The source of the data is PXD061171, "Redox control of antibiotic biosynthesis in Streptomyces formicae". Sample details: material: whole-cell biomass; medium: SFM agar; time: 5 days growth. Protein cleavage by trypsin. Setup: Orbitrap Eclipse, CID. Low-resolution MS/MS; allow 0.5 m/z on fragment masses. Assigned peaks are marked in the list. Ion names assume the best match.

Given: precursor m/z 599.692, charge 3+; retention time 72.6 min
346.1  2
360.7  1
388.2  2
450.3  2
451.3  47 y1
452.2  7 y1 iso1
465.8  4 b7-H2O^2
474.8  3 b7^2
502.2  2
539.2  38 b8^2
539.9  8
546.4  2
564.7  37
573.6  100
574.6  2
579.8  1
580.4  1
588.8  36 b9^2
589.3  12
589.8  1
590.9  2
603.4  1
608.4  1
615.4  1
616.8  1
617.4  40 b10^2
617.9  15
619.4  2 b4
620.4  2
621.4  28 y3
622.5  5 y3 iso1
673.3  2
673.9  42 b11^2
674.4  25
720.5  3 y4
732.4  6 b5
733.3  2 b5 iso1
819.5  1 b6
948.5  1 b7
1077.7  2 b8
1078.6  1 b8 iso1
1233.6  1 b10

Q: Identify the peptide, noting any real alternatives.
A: [TMTpro]-GGTVISEEVGLK[TMTpro] - high, 99%

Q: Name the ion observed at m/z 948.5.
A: mz=948.5; ion=b7; description=the first 7 residues (GGTVISE), charge 1+

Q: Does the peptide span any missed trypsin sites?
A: Zero.

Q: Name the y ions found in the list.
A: y1, y3 and y4.

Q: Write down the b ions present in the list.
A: b4, b5, b6, b7, b8, b9, b10 and b11.